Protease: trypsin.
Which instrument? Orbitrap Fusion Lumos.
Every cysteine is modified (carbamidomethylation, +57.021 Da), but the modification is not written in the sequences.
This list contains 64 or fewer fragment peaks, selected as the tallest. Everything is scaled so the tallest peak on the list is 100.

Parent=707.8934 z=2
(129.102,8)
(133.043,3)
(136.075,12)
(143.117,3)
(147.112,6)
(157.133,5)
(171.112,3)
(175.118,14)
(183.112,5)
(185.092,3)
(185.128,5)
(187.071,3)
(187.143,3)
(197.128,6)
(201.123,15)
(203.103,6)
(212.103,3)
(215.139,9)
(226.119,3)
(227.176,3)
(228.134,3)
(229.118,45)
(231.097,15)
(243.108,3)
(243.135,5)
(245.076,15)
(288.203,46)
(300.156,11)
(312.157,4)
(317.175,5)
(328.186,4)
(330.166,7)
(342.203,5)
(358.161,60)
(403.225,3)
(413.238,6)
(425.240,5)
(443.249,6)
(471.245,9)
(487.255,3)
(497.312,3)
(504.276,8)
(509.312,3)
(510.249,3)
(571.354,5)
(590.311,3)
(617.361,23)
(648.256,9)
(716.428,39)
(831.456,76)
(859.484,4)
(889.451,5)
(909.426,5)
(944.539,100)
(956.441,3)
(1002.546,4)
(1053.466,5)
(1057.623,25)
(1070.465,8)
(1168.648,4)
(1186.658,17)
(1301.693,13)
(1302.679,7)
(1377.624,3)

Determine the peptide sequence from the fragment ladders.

The precursor appears at m/z 707.8934 with charge 2+; its neutral mass is 1413.772 Da.

For the y series, read from the C-terminus and start from water plus a proton (19.018):
y1 175.118: +156.100 = R
y2 288.203: +113.085 = L/I
y3 403.225: +115.022 = D
y4 504.276: +101.051 = T
y5 617.361: +113.085 = L/I
y6 716.428: +99.067 = V
y7 831.456: +115.028 = D
y8 944.539: +113.083 = L/I
y9 1057.623: +113.084 = L/I
y10 1186.658: +129.035 = E
y11 1301.693: +115.035 = D
Last y -> MH+ (whole peptide): 113.09 = L/I

The b ladder begins at 1.007 (a proton) and is read from the N-terminus:
b2 229.118: +228.111 = tentatively D + L/I, or E + V, or M + P, order unknown
b3 358.161: +129.043 = E
b4 471.245: +113.084 = L/I

Sequence matched: IDEIIDVITDLR (theoretical mass 1413.772 Da). The mass differences alone cannot distinguish L from I.

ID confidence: 99%
Assigned peaks:
y1: 175.118
y2: 288.203
y3: 403.225
y4: 504.276
y5: 617.361
y6: 716.428
y7: 831.456
y8: 944.539
y9: 1057.623
y10: 1186.658
y11: 1301.693
b2: 229.118
b3: 358.161
b4: 471.245
y4-NH3: 487.255
y10-H2O: 1168.648
a2: 201.123
a3: 330.166
a4: 443.249
int. IT-CO: 187.143
int. IT-H2O: 197.128
int. IT: 215.139
int. II: 227.176
int. EI: 243.135
int. DE: 245.076
int. IDV: 328.186
int. IID: 342.203